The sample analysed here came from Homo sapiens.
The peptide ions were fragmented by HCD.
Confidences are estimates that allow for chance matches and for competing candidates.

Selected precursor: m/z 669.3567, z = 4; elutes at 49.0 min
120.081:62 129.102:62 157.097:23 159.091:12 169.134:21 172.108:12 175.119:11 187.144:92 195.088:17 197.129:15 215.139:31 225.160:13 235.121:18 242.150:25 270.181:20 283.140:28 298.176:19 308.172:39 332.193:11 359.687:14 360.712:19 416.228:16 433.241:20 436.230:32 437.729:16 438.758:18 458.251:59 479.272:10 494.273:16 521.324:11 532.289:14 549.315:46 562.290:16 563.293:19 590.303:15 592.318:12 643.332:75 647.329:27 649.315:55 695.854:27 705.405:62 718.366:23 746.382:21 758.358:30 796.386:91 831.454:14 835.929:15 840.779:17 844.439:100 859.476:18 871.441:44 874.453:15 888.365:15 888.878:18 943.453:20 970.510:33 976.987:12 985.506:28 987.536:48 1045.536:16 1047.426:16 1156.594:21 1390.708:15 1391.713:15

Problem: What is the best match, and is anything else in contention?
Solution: GVLQGHIPGQPVTPHWVLDGQPWR
Confidence: 0.99

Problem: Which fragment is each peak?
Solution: 129.102 [a_2]; 157.097 [b_2]; 159.091 [immonium W]; 169.134 [int(PV-CO)]; 175.119 [y_1]; 195.088 [int(GH)]; 197.129 [int(PV)]; 235.121 [int(PH)]; 242.150 [int(LQ)]; 270.181 [b_3]; 283.140 [int(PGQ)]; 298.176 [int(PVT)]; 308.172 [int(GHI)]; 436.230 [int(LQGH)]; 458.251 [y_3]; 494.273 [b_10++]; 532.289 [int(PVTPH)]; 563.293 [y_14+++]; 592.318 [b_6]; 643.332 [y_5]; 647.329 [y_10++]; 695.854 [y_11++]; 705.405 [b_7]; 718.366 [int(PVTPHW)]; 746.382 [y_12++]; 758.358 [y_6]; 835.929 [y_14-NH3++]; 844.439 [y_14++]; 859.476 [b_9]; 871.441 [y_7]; 970.510 [y_8]; 976.987 [y_17-NH3++]; 985.506 [y_17++]; 987.536 [b_10]; 1156.594 [y_9]; 1390.708 [y_11]; 1391.713 [y_11 iso1]

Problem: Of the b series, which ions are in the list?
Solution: b2, b3, b6, b7, b9 and b10.

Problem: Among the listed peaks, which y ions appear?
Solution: y1, y3, y5, y6, y7, y8, y9, y10, y11, y12, y14 and y17.

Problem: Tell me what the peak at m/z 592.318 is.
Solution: m/z 592.318 = b_6; the first 6 residues (GVLQGH), charge 1+.

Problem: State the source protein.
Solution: Disintegrin and metalloproteinase domain-containing protein 33 (ADAM33, Q9BZ11), residues 29 to 52.